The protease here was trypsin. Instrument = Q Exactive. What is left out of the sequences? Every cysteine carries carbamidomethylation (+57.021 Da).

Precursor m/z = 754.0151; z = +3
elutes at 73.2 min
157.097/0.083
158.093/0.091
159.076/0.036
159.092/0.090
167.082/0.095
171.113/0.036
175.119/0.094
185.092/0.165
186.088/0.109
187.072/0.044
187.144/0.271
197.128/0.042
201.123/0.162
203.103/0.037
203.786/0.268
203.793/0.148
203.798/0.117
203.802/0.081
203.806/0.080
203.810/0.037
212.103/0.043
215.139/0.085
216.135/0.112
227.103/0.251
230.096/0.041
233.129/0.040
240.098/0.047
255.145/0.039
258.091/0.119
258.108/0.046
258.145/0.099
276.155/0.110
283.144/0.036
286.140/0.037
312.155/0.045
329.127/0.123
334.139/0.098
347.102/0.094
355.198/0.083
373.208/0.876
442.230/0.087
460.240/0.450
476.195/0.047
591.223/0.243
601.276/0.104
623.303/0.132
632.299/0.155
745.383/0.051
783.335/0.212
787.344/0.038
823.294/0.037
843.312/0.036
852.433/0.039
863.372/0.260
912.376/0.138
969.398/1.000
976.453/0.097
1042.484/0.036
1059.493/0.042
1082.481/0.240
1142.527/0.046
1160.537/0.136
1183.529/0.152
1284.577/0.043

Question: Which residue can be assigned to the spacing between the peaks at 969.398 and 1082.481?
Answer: Observed difference: 113.083. Matching residue: leucine or isoleucine (L/I). Residue mass: 113.084.

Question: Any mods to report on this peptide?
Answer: The answer is no.

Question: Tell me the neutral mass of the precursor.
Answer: Taking the proton mass 1.00728 off the m/z and then multiplying by 3 gives 2259.023 Da.

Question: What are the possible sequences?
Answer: GSKPCAFDLTTLGECYSPEK
Certainty: 99%

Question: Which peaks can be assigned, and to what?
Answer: 157.10 = internal-SP-CO, 159.08 = internal-GE-CO, 167.08 = internal-SP-H2O, 171.11 = internal-LG, 185.09 = internal-SP, 187.07 = internal-GE, 187.14 = internal-LT-CO, 197.13 = internal-LT-H2O, 203.10 = internal-TT, 215.14 = internal-LT, 216.14 = internal-SK, 227.10 = internal-PE, 230.10 = internal-PC-CO, 255.15 = b3-H2O, 258.09 = internal-PC, 258.15 = y2-H2O, 276.16 = y2, 312.16 = y5^2+, 329.13 = internal-PCA, 334.14 = internal-AFD, 347.10 = internal-GEC, 355.20 = y3-H2O, 373.21 = y3, 442.23 = y4-H2O, 460.24 = y4, 476.20 = y8-H2O^2+, 591.22 = internal-PCAFD, 601.28 = b6, 623.30 = y5, 783.34 = y6, 863.37 = b8, 912.38 = y7, 969.40 = y8, 976.45 = b9, 1059.49 = b10-H2O, 1082.48 = y9, 1160.54 = b11-H2O, 1183.53 = y10, 1284.58 = y11

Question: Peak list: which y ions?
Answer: y2, y3, y4, y5, y6, y7, y8, y9, y10 and y11.

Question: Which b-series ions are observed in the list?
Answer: b6, b8 and b9.

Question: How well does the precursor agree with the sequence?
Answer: The calculated m/z comes out at 754.0135, for an error of +2.1 ppm.

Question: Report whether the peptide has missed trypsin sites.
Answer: No, none.